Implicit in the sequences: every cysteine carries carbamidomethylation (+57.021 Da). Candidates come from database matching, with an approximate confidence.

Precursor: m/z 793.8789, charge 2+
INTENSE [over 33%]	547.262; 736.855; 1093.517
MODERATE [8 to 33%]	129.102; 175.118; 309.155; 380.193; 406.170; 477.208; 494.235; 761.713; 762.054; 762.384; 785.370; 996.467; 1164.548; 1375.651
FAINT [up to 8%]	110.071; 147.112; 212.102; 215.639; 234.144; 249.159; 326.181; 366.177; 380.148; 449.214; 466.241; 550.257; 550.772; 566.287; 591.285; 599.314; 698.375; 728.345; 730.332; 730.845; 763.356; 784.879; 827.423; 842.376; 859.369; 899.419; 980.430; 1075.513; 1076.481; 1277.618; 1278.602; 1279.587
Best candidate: GGPPNAPPGGGPGGPMNR (99%)
Mods: none; Chemical formula: C66H103N23O21S; Theoretical neutral mass: 1585.7420 Da; Mass error: +0.8 ppm; Cleavages seen: 10 of 17; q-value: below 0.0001; Observed mass: 1585.743 Da; Residues the ladder does not order: P12-N17
Annotated peaks: y1 at 175.118 | y7 at 728.345 | y8 at 785.370 | y10 at 899.419 | y11 at 996.467 | y12 at 1093.517 | y12²⁺ at 547.262 | y13 at 1164.548 | y14 at 1278.602 | y15 at 1375.651 | y16²⁺ at 736.855 | b3 at 212.102 | b4 at 309.155 | b6 at 494.235 | b7 at 591.285 | y12-NH3 at 1076.481 | b5-NH3 at 406.170 | b6-NH3 at 477.208 | b11-NH3 at 842.376 | a6 at 466.241 | int(GPPN) at 366.177 | int(PPNA) at 380.193

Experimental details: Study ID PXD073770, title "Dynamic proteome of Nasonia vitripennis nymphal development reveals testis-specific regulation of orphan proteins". The specimen is from Nasonia vitripennis. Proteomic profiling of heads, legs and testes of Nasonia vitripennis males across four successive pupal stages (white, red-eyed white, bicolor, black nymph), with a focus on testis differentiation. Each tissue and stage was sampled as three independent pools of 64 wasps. The protease here was trypsin. The instrument was Q Exactive HF.